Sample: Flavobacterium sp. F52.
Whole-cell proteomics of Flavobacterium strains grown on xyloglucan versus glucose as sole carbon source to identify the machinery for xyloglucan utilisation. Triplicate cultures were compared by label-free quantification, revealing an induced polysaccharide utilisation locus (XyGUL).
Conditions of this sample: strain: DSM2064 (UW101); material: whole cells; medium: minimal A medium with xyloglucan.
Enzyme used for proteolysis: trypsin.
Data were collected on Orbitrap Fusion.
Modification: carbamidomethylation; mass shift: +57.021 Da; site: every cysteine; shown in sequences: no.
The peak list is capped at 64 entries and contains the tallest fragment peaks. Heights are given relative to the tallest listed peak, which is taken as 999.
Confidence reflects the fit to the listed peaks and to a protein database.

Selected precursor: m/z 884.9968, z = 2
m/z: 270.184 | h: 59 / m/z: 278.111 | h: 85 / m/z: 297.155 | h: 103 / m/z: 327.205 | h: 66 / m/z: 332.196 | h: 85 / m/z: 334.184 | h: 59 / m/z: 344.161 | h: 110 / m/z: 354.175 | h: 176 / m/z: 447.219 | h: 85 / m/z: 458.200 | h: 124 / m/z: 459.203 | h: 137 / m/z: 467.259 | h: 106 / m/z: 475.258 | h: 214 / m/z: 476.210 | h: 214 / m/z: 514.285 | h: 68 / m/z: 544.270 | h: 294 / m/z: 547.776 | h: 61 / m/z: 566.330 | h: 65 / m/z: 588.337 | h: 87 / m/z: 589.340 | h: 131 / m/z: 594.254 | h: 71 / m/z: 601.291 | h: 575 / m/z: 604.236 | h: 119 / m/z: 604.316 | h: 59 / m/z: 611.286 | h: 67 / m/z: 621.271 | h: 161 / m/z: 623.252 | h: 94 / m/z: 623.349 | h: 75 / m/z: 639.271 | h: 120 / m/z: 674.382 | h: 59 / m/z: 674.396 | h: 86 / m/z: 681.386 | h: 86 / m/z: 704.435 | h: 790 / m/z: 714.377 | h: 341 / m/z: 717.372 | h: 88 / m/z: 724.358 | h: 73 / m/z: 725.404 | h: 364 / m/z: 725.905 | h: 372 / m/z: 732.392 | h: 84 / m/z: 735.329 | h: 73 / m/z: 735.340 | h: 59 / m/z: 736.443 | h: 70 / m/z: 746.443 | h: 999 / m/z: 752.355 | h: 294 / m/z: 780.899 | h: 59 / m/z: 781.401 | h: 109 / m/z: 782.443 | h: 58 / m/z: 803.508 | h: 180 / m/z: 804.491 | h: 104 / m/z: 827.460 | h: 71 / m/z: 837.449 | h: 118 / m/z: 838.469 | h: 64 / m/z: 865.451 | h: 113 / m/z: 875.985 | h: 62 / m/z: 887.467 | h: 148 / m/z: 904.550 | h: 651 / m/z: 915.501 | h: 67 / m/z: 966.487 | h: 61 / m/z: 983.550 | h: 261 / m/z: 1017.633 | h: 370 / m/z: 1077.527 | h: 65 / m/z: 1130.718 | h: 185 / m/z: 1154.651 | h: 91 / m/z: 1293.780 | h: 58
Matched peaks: 704.44 y6; 803.51 y7; 904.55 y8; 1017.63 y9; 1130.72 y10; 1293.78 y11; 746.44 y13 2+; 278.11 b2; 476.21 b4; 639.27 b5; 752.36 b6; 865.45 b7; 966.49 b8; 458.20 b4-H2O; 621.27 b5-H2O; 735.34 b6-NH3; 837.45 a7; 875.99 prec-H2O 2+; 475.26 internal PTYL; 588.34 internal PTYLI
Ranking:
1. YNPTYLITVPSFLLK (0.99)
Mods: none
Chemical formula: C87H133N17O22
Explained intensity: 48%
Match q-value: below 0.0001
Neutral mass: 1767.979 Da
Residues whose order the peaks leave open: Y1-N2, P3-T4, P10-K15